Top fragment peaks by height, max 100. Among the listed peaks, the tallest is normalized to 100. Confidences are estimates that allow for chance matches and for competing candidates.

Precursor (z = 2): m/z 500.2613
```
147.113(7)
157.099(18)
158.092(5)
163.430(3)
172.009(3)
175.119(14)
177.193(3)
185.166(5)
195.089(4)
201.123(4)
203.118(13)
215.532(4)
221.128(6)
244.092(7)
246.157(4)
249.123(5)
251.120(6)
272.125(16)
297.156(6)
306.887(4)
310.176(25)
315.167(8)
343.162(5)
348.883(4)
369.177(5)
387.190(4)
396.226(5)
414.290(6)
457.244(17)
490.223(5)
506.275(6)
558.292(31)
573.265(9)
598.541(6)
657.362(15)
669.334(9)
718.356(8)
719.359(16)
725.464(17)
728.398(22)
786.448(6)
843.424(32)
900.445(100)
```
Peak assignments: {"147.11": "y1+", "157.10": "b2+", "201.12": "int(VT)", "221.13": "int(TF-CO)", "244.09": "int(GDA)", "249.12": "int(TF)", "272.13": "b3+", "310.18": "y2+", "315.17": "a4+", "343.16": "b4+", "387.19": "int(DAVT)", "457.24": "y3+", "558.29": "y4+", "657.36": "y5+", "728.40": "y6+", "843.42": "y7+", "900.45": "y8+"}
Rank 1: VGDAVTFYK, very high, 99%
PTMs: none
Formula: C47H70N10O14
Error: +0.7 ppm
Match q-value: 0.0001
Neutral mass: 998.508 Da

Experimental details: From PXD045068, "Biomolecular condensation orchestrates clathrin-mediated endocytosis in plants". Sample species: Arabidopsis thaliana. Sample details: strain: PSB-D; material: cell suspension culture. The enzyme used for digestion was trypsin. Tandem mass spectra were obtained on Q Exactive.